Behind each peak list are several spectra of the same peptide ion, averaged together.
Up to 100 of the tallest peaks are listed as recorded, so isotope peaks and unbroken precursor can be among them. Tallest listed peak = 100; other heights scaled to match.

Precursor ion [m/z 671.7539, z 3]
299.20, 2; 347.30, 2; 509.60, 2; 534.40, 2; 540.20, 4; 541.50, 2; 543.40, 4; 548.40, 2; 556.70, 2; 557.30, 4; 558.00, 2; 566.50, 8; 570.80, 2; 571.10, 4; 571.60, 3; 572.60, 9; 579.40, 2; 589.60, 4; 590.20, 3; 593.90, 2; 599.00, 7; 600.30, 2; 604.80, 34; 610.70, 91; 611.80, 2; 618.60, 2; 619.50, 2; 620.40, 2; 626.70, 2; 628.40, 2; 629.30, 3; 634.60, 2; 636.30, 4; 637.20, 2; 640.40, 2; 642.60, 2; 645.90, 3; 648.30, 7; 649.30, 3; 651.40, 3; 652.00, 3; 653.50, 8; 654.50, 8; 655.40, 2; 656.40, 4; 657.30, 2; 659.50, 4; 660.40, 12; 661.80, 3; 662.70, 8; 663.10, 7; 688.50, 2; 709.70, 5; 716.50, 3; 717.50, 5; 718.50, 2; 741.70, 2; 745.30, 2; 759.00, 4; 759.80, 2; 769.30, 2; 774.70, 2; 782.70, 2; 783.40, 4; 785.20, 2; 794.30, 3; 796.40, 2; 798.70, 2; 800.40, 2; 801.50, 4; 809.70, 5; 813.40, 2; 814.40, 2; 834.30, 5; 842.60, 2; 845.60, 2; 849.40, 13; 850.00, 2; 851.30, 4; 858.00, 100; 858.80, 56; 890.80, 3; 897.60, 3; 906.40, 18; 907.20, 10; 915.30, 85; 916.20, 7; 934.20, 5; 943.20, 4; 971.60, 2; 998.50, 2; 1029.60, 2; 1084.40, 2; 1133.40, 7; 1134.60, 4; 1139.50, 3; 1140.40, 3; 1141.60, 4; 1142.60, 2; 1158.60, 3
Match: ALNPTVFKAILKKLELSK
Probability: 99%
Backbone bonds with an ion: 6 of 17
Protein's organism: Rattus norvegicus
Fragment ions:
  299.20 b3
  566.50 y15-H2O^3
  610.70 y16^3
  717.50 y6
  718.50 y6 isotope
  759.00 y13^2
  809.70 y14^2
  845.60 y7
  849.40 y15-H2O^2 or y15-NH3^2
  858.00 y15^2
  906.40 y16-H2O^2 or y16-NH3^2
  915.30 y16^2

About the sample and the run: Species sampled: Rattus norvegicus. Fragmented by CID. Fragment masses are of low resolution, good to about 0.5 m/z.